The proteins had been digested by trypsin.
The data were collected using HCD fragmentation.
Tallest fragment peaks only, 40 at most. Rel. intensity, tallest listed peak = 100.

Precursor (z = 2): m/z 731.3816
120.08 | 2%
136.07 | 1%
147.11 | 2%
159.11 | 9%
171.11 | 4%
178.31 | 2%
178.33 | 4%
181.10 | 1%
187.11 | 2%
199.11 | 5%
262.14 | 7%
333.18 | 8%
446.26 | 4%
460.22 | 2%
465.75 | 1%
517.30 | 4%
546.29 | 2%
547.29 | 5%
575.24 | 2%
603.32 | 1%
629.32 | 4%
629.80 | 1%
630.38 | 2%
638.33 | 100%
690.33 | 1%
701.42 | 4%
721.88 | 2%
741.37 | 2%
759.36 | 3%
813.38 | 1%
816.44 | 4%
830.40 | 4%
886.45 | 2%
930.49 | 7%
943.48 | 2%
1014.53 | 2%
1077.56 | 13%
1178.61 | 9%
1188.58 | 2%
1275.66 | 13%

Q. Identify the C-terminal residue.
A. That is lysine (K).

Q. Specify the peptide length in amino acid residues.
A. Its length is 14 residues.

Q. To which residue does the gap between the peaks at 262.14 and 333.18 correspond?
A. Spacing 71.04 -> alanine (A), residue mass 71.04.

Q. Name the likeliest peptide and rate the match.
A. SVPTFNDALAIADK
Chance of being right: 99%
Close rivals: none

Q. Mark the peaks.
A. 638.33 is y12^2 | 1077.56 is y10 | 1275.66 is y12 | 159.11 is a2 | 1178.61 is y11 | 333.18 is y3 | 262.14 is y2 | 930.49 is y9 | 199.11 is internal-PT | 629.32 is y12-H2O^2 | 171.11 is internal-PT-CO | 816.44 is y8 | 517.30 is y5 | 446.26 is y4 | 701.42 is y7 | 575.24 is internal-PTFND | 630.38 is y6 | 187.11 is b2 | 120.08 is immonium F | 147.11 is y1 | 460.22 is internal-PTFN | 181.10 is internal-PT-H2O | 465.75 is y9^2

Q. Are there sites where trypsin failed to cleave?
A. None present.

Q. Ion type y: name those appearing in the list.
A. y1, y2, y3, y4, y5, y6, y7, y8, y9, y10, y11 and y12.